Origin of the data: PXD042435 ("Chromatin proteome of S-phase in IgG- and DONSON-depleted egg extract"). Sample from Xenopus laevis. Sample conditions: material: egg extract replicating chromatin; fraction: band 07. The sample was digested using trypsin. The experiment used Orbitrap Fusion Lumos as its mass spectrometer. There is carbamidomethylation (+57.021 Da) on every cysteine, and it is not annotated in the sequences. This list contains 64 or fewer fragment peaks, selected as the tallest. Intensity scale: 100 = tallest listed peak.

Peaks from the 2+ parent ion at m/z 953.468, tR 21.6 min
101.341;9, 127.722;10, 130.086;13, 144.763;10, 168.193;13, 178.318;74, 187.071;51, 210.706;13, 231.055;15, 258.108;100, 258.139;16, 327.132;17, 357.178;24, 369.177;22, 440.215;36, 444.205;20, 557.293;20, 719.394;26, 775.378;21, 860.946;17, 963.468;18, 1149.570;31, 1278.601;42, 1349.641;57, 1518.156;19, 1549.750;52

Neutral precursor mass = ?
The m/z less the proton mass (1.00728), all multiplied by 2, is 1904.921 Da.

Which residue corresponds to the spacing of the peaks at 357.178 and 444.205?
Gap of 87.027 observed, consistent with residue mass 87.032 for serine (S).

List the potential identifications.
DAAVSLAESVEDKSDLEK
Match confidence: secure

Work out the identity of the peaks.
719.39 (y(6)), 963.47 (y(8)), 1149.57 (y(10)), 1278.60 (y(11)), 1349.64 (y(12)), 1549.75 (y(14)), 775.38 (y(14)(2+)), 187.07 (b(2)), 258.11 (b(3)), 357.18 (b(4)), 444.21 (b(5)), 557.29 (b(6)), 130.09 (y(1)-NH3)